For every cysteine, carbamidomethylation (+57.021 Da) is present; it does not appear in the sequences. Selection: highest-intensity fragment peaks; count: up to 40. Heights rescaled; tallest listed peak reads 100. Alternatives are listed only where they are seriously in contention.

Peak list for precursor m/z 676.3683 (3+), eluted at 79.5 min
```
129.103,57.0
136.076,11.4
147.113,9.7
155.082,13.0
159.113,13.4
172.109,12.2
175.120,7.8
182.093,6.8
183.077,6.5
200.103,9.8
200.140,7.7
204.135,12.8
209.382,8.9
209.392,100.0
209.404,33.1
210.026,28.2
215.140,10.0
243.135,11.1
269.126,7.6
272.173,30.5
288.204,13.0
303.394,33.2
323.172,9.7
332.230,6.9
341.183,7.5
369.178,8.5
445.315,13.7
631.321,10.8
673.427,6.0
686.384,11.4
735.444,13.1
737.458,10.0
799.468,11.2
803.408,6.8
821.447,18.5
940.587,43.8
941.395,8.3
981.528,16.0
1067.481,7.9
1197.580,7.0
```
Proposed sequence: QASVGDNDTAKPGLLDLKGK - strong, 90%
Mods: none; Chemical formula: C86H147N25O31; Calculated mass: 2026.0695 Da; Share of listed intensity explained: 35%; Bonds covered: 8 of 19; Observed mass: 2026.083 Da; Order taken from the database: Q1-A2, S3-V4, G5-K11, P12-L14, L15-D16
Fragment annotation:
* 129.103 = y1-H2O
* 940.587 = y9
* 821.447 = y16++
* 445.315 = y4
* 204.135 = y2
* 172.109 = a2
* 200.103 = b2
* 147.113 = y1
* 369.178 = b4-NH3
* 941.395 = b10-H2O
* 269.126 = b3-H2O
* 332.230 = y3
* 182.093 = b2-H2O
* 183.077 = b2-NH3
* 673.427 = y6

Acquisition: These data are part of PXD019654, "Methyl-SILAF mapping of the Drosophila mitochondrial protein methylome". Material from Drosophila melanogaster was analysed. The protease used was trypsin. The peptide ions were fragmented by HCD.